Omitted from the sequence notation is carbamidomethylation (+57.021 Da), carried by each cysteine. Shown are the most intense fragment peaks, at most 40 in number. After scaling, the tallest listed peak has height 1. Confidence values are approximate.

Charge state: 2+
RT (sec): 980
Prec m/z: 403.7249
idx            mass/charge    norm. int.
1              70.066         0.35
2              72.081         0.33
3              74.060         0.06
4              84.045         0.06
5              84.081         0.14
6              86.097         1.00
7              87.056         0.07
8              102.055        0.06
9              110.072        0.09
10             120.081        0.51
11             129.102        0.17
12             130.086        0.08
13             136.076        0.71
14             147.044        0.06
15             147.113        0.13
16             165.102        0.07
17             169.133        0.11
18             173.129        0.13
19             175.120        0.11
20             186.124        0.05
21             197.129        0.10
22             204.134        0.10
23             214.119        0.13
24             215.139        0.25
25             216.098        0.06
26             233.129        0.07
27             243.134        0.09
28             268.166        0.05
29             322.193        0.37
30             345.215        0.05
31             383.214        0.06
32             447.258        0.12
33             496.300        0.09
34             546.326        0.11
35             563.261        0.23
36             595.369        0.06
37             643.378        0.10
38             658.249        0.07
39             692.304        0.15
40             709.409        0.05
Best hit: YPVATQK [98%]
Formula: C37H59N9O11
Intensity explained: 43%
Bonds covered: 4 of 6
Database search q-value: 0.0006
From protein: Microtubule-associated protein 1A (Map1a, Q9QYR6)
Protein positions: 291-297
Protein's organism: Mus musculus
Residues whose order the peaks leave open: A4-Q6
Explained peaks:
70.07	immonium P
72.08	immonium V
74.06	immonium T
84.05	immonium Q-NH3
84.08	immonium K-NH3
129.10	y(1)-H2O+
130.09	y(1)-NH3+
136.08	immonium Y
147.11	y(1)+
233.13	a(2)+
268.17	int(PVA)
322.19	y(6)++
447.26	y(4)+
546.33	y(5)+
643.38	y(6)+

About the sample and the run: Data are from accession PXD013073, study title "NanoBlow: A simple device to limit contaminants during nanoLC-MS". Taxon: Mus musculus. The digesting enzyme was trypsin. Peptides were fragmented with HCD and the spectra were recorded on Q Exactive.